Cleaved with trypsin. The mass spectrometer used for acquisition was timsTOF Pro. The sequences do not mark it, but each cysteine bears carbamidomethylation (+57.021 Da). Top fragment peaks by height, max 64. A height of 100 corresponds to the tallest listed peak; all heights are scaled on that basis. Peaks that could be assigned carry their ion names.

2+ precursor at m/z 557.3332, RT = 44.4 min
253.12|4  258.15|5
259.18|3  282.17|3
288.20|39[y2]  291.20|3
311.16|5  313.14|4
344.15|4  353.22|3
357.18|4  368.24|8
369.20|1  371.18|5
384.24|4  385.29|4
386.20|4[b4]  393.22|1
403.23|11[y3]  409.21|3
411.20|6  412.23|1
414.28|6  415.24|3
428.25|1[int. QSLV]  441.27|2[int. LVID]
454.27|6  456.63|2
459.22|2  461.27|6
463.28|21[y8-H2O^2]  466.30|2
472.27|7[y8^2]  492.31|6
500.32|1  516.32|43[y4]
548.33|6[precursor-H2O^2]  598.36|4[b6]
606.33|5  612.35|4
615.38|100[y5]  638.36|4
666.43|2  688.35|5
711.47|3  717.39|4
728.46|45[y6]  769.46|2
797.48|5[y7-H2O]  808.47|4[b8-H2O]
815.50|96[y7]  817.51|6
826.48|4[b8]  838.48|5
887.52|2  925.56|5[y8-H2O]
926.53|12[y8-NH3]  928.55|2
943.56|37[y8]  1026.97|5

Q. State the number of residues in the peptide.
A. 10 amino acid residues.

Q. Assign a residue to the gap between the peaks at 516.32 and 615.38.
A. Taking the difference yields 99.06, in agreement with valine (V), residue mass 99.07.

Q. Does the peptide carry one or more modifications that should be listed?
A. No modification to report.

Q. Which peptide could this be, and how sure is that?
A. GIQSLVIDLR (0.99)

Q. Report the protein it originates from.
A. Carboxyl-terminal processing protease (SAMN05444388_11149, A0A1M5TAR0), residues 229 to 238.

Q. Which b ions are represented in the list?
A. b4, b6 and b8.

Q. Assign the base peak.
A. The peak at m/z 615.38 belongs to y5, i.e. the last 5 residues (VIDLR), charge 1+.